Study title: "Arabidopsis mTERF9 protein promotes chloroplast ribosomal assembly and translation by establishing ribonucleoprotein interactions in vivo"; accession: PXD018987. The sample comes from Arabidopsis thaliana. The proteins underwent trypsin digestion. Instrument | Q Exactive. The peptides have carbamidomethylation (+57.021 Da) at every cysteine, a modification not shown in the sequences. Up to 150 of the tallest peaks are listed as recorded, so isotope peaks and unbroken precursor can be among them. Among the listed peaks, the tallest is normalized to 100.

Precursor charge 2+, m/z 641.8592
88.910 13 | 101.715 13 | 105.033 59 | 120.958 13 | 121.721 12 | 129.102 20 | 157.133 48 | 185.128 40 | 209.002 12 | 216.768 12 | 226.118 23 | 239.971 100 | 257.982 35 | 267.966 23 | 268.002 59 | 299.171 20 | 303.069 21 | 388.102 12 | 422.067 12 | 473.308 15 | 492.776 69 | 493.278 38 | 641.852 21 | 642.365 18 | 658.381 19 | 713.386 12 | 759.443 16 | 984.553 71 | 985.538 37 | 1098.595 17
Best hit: ALNPQTGQPTKK
ID confidence: 90%
Theoretical neutral mass: 1281.7041 Da
Precursor error: -0.2 ppm
Share of listed intensity explained: 42%
Bond coverage: 5 of 11
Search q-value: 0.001
Precursor neutral mass: 1281.704 Da
Cleavage: one end was not made by the enzyme
Assignments: 473.308: y4; 658.381: y6; 759.443: y7; 984.553: y9; 492.776: y9²⁺; 1098.595: y10; 185.128: b2; 299.171: b3; 129.102: y1-H2O; 157.133: a2; 493.278: y9²⁺+i